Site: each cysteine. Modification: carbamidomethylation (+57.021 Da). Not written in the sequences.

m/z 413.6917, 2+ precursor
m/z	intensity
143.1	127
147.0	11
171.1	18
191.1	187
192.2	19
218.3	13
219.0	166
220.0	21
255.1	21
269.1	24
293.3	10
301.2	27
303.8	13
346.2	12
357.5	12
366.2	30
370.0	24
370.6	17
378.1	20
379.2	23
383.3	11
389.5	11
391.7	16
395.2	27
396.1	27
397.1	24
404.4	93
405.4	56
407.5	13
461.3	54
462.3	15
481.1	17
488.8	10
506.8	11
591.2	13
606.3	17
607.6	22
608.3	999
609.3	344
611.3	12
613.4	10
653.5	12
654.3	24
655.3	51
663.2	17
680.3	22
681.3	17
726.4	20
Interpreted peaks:
- y5, 608.3
- y5 13C, 609.3
- a2, 191.1
- b2, 219.0
- p-H2O^2+, 404.4
- y4, 461.3
- b3, 366.2
- b6, 680.3
- y4 13C, 462.3
Best candidate: SMFDAQK (95%)
Modifications: none | Elemental formula: C35H55N9O12S | Precursor error: -0.3 ppm | Matched intensity: 69% | Bonds covered: 3 of 6 | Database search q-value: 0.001 | Species: Ceratopteris richardii | Measured neutral mass: 825.369 Da

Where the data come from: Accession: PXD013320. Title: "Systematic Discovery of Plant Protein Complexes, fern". Sample source (organism): Ceratopteris richardii. Sample conditions: run type: fraction series; material: frond extract; extract: native extract, size exclusion chromatography. Cleaved with trypsin. The instrument was Orbitrap Fusion. Fragment m/z values are accurate only to about 0.5.